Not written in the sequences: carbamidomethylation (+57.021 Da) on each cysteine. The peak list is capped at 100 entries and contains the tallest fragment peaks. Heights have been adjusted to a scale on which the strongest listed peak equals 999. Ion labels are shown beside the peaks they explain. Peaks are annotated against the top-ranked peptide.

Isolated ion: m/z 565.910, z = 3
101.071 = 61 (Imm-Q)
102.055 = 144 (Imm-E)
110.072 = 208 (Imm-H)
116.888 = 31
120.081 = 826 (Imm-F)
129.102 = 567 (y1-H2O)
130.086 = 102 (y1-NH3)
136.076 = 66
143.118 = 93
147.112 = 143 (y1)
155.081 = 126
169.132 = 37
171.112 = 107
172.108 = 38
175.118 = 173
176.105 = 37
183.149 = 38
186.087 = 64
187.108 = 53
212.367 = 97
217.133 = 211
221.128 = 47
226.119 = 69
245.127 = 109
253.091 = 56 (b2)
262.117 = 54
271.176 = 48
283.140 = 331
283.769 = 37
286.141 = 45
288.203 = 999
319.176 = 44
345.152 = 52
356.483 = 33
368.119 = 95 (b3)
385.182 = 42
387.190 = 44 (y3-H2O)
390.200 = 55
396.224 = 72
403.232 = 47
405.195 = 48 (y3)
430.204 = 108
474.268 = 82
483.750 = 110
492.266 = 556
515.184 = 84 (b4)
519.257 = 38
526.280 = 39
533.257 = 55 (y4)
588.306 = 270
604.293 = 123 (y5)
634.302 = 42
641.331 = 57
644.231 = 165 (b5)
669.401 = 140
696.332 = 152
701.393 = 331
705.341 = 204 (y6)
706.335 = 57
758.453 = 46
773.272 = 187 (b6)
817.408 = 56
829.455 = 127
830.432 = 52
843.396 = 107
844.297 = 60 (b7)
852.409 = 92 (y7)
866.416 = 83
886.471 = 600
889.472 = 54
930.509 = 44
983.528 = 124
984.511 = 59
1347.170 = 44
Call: HDDFEEAFTAQEEK
Posterior probability: 0.99
Other contenders: none in contention
Modifications: none; Elemental formula: C73H102N18O29; Calculated mass: 1694.7060 Da; Cleavages seen: 11 of 13; Source protein: Spectrin alpha chain, erythrocytic 1 (Spta1, P08032); Taxon: Mus musculus; Precursor neutral mass: 1694.708 Da; Stretches of unproven order: H1-D2
Apparently also in the isolation window: FPGQLNADLR (2+), giving 175.118 y1; 245.127 b2; 288.203 y2; 403.232 y3; 430.204 b4; 474.268 y4; 588.306 y5; 701.393 y6; 829.455 y7; 843.396 b8; 886.471 y8; 983.528 y9

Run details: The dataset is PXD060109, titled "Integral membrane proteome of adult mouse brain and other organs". The analysed material came from Mus musculus. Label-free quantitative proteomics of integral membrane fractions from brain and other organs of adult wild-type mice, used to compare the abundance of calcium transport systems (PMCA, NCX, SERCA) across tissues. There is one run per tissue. The sample: genotype: wild type; material: spleen; extract: integral membrane fraction (carbonate-extracted); time: adult. The enzyme used for digestion was trypsin.